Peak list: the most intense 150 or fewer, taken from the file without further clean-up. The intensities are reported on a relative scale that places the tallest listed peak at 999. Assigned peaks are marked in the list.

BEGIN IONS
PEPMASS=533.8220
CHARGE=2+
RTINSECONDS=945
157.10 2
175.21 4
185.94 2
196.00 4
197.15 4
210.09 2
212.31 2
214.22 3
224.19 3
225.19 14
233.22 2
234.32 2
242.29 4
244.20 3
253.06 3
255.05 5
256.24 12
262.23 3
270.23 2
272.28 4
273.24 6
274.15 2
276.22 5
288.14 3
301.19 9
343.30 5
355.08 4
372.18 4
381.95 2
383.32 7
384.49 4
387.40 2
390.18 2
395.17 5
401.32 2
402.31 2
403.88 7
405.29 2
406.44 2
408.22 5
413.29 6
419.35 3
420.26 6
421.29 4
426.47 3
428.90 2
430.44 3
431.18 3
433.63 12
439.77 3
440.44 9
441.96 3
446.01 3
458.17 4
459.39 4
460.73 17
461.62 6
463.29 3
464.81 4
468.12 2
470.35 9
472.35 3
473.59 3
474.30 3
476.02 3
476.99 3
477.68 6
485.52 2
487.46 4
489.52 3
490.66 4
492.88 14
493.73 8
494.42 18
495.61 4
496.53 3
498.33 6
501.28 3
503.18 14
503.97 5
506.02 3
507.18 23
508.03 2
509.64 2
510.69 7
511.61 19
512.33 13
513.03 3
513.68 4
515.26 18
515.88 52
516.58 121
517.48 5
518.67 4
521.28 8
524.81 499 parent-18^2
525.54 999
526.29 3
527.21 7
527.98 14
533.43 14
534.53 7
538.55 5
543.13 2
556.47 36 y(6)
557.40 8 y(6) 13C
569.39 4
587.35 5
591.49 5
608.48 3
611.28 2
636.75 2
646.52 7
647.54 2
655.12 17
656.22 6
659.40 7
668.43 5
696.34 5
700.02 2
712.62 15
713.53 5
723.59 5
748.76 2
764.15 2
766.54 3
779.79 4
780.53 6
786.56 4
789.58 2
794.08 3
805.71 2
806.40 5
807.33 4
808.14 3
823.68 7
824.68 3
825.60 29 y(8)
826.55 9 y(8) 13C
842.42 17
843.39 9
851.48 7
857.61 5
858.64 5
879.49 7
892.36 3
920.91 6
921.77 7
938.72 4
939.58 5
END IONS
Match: QLLRPGTGPK
Reliability: moderate

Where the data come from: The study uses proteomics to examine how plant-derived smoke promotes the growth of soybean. Sample details: organism: Glycine max (soybean). The digestion used trypsin. Instrument for these spectra: LTQ Orbitrap. Fragments were measured at unit resolution, so match them within 0.5 m/z.